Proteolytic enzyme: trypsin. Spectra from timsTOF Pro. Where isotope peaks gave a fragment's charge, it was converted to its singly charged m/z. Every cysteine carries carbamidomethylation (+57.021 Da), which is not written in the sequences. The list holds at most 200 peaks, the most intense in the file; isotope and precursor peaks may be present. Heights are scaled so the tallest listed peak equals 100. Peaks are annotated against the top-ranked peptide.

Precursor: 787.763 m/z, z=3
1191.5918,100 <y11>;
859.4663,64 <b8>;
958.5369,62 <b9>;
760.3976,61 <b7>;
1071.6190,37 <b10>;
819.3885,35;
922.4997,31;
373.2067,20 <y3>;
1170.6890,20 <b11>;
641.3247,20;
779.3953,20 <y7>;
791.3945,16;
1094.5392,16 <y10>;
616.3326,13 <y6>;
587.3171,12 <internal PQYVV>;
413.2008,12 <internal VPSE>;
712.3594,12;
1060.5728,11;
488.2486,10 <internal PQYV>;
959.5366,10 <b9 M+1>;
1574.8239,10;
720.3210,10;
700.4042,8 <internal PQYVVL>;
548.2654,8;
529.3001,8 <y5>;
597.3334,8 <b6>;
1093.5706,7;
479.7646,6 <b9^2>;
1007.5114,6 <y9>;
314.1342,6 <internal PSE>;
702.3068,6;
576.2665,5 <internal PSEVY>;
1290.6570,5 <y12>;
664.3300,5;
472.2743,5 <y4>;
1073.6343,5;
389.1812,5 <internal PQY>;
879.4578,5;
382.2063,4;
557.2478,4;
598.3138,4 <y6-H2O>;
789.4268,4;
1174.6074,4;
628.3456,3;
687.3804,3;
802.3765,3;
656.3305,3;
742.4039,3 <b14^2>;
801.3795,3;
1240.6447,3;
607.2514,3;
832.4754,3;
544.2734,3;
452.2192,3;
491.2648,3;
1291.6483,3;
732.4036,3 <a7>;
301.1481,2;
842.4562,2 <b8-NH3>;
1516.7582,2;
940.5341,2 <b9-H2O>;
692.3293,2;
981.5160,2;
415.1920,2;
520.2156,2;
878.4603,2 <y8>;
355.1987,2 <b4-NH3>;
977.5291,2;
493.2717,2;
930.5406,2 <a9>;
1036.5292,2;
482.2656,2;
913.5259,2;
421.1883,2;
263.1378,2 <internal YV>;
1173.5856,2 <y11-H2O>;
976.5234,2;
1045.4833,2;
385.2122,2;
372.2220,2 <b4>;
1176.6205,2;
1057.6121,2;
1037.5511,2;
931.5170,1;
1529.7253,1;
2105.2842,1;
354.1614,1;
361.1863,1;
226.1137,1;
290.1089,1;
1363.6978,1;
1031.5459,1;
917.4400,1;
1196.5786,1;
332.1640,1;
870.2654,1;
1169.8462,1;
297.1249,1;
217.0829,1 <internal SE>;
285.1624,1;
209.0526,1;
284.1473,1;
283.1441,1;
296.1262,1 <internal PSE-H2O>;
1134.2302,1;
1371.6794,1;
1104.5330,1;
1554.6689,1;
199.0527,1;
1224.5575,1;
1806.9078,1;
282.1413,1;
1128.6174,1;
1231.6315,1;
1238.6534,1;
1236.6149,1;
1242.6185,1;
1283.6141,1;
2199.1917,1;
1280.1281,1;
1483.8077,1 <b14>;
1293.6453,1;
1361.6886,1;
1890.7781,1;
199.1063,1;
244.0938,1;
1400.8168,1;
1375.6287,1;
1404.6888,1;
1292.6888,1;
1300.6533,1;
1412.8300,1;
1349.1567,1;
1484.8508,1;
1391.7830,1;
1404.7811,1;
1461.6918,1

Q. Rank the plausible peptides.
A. ATAKPQYVVLVPSEVYSGVPEK
Confidence: 0.99
Lower-ranked matches: none close